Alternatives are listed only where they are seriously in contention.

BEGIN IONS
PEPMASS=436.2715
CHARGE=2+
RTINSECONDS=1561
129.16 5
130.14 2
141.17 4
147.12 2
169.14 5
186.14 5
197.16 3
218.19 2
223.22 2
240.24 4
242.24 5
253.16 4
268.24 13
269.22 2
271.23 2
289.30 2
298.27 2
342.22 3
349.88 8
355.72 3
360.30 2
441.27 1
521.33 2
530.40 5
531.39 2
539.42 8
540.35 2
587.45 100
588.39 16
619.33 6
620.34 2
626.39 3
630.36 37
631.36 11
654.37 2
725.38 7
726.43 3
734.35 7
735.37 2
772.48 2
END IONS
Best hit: VK[+57.0215]GLGAAAK
How sure: 90%
Monoisotopic mass: 870.5287 Da
Mass error: -0.3 ppm
Protein match: Elongation factor Ts (tsf, P61331)
Residues: 42-50
Species: Bdellovibrio bacteriovorus
Ions assigned: y1-H2O at 129.16; y1 at 147.12; y2 at 218.19; b2-NH3 at 268.24; b3 at 342.22; y6 at 530.40; y6 isotope at 531.39; y7 at 587.45; y7 isotope at 588.39; a7 at 626.39; b7 at 654.37; b8 at 725.38; b8 isotope at 726.43

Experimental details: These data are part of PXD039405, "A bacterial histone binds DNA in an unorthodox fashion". Cleaved with trypsin. Frag. method: CID. Expect fragment mass errors of up to 0.5 m/z.